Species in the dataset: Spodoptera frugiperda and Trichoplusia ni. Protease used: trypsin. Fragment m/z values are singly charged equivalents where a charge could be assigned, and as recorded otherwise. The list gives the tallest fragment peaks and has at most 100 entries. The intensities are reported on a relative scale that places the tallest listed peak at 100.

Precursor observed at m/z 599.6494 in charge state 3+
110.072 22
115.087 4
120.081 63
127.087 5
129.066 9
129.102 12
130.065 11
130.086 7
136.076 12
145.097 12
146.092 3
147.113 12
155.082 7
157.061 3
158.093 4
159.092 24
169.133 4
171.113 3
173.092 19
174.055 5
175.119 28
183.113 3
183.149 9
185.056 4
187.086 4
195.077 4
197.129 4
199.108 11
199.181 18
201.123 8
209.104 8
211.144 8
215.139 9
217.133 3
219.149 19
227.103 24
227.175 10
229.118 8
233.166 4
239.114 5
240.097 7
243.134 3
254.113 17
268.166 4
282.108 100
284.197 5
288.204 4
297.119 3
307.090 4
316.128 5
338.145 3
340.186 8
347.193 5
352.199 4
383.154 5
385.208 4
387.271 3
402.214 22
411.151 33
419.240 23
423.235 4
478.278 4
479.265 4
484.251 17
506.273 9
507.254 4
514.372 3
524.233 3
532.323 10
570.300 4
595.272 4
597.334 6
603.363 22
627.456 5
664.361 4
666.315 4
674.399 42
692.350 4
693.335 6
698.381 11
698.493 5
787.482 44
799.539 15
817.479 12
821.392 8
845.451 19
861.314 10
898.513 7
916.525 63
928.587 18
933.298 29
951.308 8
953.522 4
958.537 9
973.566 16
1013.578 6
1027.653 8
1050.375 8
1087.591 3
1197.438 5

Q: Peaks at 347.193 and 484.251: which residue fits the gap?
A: The gap comes to 137.058. The residue that fits is histidine (H), residue mass 137.059.

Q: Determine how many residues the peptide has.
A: It has 15 residues.

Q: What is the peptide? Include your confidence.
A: QQGPLWEIFTIHAEK (firm)

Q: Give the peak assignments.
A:
- y1 +K, 147.113
- y3 +AE, 347.193
- y4 +H, 484.251
- y5 +I, 597.334
- y6 +T, 698.381
- y7 +F, 845.451
- y7++, 423.235
- y8 +I, 958.537
- y9 +E, 1087.591
- y1-H2O, 129.102
- y1-NH3, 130.086
- b2-H2O, 239.114
- b2-NH3, 240.097
- b3-NH3, 297.119
- b5-H2O, 506.273
- b5-NH3, 507.254
- b6-H2O, 692.350
- b6-NH3, 693.335
- b7-H2O, 821.392
- int. GPL, 268.166
- int. HAE, 338.145
- int. TIH, 352.199
- imm. H, 110.072
- imm. F, 120.081
- imm. W, 159.092

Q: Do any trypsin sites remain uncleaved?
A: Zero missed sites.

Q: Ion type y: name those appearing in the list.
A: y1, y3, y4, y5, y6, y7, y8 and y9.

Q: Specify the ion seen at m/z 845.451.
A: The signal at m/z 845.451 is annotated y7: the last 7 residues (FTIHAEK), charge 1+.

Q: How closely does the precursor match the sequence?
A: +0.4 ppm, based on a calculated m/z of 599.6492.